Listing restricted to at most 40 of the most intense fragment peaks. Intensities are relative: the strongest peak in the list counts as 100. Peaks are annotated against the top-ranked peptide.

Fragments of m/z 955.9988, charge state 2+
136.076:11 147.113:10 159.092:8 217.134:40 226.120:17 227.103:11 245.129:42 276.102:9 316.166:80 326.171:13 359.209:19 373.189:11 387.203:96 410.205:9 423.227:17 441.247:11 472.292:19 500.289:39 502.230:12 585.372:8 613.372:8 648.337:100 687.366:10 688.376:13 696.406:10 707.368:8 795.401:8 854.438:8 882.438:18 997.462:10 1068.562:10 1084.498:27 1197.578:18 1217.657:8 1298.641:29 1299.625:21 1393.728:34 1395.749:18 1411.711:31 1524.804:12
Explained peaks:
- 147.113: y1
- 423.227: y3
- 648.337: y5
- 795.401: y6
- 882.438: y7
- 997.462: y8
- 1084.498: y9
- 1197.578: y10
- 1298.641: y11
- 1411.711: y12
- 1524.804: y13
- 245.129: b2
- 316.166: b3
- 387.203: b4
- 500.289: b5
- 613.372: b6
- 696.406: b7-H2O
- 217.134: a2
- 359.209: a4
- 472.292: a5
- 226.120: int PQ
- 373.189: int FPQ
- 502.230: int PQFE
Candidate sequences:
1) PFAAILTLSDSFPQFEK: 99%
Modifications: none; Formula: C91H135N19O26; Calculated mass: 1909.9826 Da; Error: +0.3 ppm; Bonds covered: 13 of 16; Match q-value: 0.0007; Measured neutral mass: 1909.983 Da

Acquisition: Enzyme used for proteolysis: trypsin. MS2 fragmentation method: HCD.